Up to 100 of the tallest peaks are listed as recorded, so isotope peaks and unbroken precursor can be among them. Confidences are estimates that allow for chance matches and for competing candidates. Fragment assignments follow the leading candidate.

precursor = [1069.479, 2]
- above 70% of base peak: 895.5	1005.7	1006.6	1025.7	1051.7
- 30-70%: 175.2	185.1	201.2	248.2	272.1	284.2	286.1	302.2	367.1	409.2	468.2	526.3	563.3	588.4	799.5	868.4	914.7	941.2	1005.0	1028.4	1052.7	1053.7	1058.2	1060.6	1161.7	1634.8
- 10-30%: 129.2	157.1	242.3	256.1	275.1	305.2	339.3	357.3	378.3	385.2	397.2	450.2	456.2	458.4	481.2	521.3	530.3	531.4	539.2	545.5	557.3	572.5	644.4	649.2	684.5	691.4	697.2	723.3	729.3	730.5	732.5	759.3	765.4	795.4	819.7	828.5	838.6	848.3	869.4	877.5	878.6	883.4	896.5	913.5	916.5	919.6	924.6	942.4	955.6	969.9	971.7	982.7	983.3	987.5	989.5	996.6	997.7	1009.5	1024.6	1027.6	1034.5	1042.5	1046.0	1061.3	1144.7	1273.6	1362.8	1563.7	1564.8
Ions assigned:
248.2	y2 +TK
563.3	y5 +GEE
691.4	y6 +K
838.6	y7 +F
895.5	y8 +G
1024.6	y9 +E
1161.7	y10 +H
1563.7	y14
1634.8	y15 +A
868.4	y16++ +T
1005.0	y19++ +ATT
201.2	b2 +EA
302.2	b3 +T
848.3	b9
129.2	y1-H2O
877.5	y8-H2O
1273.6	y11-NH3
284.2	b3-H2O
385.2	b4-H2O
557.3	b6-H2O
644.4	b7-H2O
759.3	b8-H2O
1060.6	precursor-H2O++
896.5	y8 13C
1564.8	y14 13C
Best candidate: EATTTASDAEHEGFKGEETK
Confidence: 99%
Other possibilities: -
Calculated monoisotopic mass: 2136.9447 Da; Matched intensity: 28%; Cleavages seen: 14 of 19; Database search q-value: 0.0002; Source protein: Uncharacterized protein (TGME49_295650, A0A125YFC5); Species: Toxoplasma gondii

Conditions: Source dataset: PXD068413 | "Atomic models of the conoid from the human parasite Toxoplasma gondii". Taxonomy: Toxoplasma gondii. Proteins were subjected to digestion with trypsin. Data were collected on Orbitrap Eclipse. Low-resolution MS/MS; allow 0.5 m/z on fragment masses.